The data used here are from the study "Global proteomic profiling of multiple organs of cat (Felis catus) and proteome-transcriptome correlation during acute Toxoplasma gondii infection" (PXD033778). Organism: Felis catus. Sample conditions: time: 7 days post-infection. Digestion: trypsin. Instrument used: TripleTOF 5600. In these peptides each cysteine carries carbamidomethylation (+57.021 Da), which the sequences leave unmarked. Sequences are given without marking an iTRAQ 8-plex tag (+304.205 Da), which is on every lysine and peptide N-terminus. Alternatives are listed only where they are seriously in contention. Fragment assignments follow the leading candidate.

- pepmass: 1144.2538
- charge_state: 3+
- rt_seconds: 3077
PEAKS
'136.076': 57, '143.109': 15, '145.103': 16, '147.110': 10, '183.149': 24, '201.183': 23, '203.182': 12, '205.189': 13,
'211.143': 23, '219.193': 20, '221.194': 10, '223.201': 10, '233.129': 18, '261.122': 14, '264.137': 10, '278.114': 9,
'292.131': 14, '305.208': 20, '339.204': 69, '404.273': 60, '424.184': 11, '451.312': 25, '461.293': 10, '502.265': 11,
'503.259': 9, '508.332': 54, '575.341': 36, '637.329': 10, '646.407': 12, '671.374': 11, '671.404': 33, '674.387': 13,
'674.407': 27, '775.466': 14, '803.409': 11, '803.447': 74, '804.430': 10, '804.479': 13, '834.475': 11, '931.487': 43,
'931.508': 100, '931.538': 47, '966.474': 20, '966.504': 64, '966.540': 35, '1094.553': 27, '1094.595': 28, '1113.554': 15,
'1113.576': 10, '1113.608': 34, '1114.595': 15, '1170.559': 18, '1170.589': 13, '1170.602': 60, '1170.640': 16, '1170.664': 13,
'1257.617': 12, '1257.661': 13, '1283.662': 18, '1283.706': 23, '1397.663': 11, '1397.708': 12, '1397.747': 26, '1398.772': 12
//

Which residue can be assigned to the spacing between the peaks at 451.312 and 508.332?
Subtraction gives 57.020, which matches the residue mass of glycine (G) (57.021).

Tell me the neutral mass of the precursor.
Applying (m/z − 1.00728) × 3 yields 3429.740 Da.

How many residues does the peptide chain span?
Its length is 25 residues.

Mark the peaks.
y1 = 451.312, y2 = 508.332, y3 = 671.404, y4 = 834.475, y5 = 931.508, y6 = 1094.595, y7 = 1257.661, b1 = 404.273, b2 = 461.293, b3 = 575.341, b4 = 674.407, b5 = 803.447, b6 = 966.504, b7 = 1113.576, b8 = 1170.602, b9 = 1283.706, b11 = 1397.747, internal PL-CO = 183.149, internal PL = 211.143, internal YP = 261.122, internal YYP = 424.184, internal PLQY = 502.265, Y immonium = 136.076, cleaved tag = 305.208

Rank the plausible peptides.
VGNVEYFGLGGYAGFPLQYYPYYGK [99%]

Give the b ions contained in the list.
b1, b2, b3, b4, b5, b6, b7, b8, b9 and b11.